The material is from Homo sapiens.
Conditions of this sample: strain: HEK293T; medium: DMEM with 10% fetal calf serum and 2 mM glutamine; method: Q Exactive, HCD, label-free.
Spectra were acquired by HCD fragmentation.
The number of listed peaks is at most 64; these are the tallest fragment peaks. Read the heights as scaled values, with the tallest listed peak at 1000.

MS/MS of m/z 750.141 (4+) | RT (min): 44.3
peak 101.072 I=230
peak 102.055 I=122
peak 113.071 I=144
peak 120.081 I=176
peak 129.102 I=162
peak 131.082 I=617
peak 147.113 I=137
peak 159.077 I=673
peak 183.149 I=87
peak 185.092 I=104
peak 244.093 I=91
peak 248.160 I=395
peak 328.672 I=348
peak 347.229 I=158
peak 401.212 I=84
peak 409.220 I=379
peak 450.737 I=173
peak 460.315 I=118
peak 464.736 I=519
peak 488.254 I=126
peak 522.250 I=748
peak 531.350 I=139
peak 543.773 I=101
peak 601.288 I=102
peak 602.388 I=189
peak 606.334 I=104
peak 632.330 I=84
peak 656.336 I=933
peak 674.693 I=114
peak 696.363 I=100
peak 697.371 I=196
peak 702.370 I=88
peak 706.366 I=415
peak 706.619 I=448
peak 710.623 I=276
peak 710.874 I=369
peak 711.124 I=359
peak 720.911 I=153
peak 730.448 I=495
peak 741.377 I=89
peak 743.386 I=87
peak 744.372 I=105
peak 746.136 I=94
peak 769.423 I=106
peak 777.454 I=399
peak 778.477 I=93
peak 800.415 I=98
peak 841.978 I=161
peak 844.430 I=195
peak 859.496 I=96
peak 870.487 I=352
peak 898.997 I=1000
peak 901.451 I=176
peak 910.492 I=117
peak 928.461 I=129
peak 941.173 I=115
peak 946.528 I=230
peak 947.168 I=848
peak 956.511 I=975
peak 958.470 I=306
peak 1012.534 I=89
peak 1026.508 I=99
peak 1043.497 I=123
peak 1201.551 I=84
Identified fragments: 147.113 is y1 +K, 248.160 is y2 +T, 347.229 is y3 +V, 460.315 is y4 +L, 531.350 is y5 +A, 602.388 is y6 +A, 730.448 is y8 +GA, 859.496 is y9 +E, 946.528 is y10 +S, 720.911 is y14^2, 777.454 is y15^2 +L, 841.978 is y16^2 +E, 870.487 is y17^2 +G, 898.997 is y18^2 +G, 956.511 is y19^2 +D, 947.168 is y28^3, 710.623 is y28^4, 159.077 is b2 +AS, 697.371 is b7, 844.430 is b8 +F, 901.451 is b9 +G, 958.470 is b10 +G, 543.773 is b11^2 +Q, 1201.551 is b12 +D, 601.288 is b12^2, 1026.508 is b20^2, 129.102 is y1-H2O, 131.082 is a2, 185.092 is int(SP), 244.093 is int(QD), 101.072 is imm(Q), 102.055 is imm(E), 120.081 is imm(F), 710.874 is y28^4 iso1, 711.124 is y28^4 iso2
Proposed peptide: ASPLRDGFGGQDGGELRPLQSEGAAALVTK (0.99)
Modifications: none | Formula: C128H209N39O44 | Calculated mass: 2996.5316 Da | Intensity explained: 63% | Bond coverage: 20 of 29 | Protein's organism: Homo sapiens | Neutral mass: 2996.535 Da